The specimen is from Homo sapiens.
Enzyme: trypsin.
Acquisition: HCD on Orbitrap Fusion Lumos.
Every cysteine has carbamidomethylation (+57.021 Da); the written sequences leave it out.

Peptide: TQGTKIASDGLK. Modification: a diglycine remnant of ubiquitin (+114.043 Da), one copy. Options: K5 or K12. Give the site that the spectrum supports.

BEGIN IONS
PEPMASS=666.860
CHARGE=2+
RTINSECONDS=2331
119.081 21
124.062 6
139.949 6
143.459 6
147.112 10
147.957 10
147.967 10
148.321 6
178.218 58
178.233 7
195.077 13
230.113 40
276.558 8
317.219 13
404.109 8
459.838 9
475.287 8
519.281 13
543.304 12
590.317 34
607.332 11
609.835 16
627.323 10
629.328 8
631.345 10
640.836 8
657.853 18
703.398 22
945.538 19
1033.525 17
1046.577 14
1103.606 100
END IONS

For y5 at 519.281, y6 at 590.317 and y7 at 703.398, K5 gives a match and placement on K12 gives none. TQGTK(gg)IASDGLK, with K5 as the site.

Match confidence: near certain
Matched peaks:
| m/z | ion |
|---|---|
| 147.112 | y1 |
| 230.113 | b2 |
| 317.219 | y3 |
| 519.281 | y5 |
| 543.304 | y10-H2O²⁺ |
| 590.317 | y6 |
| 607.332 | y11-H2O²⁺ |
| 657.853 | prec-H2O²⁺ |
| 703.398 | y7 |
| 945.538 | y8 |
| 1046.577 | y9 |
| 1103.606 | y10 |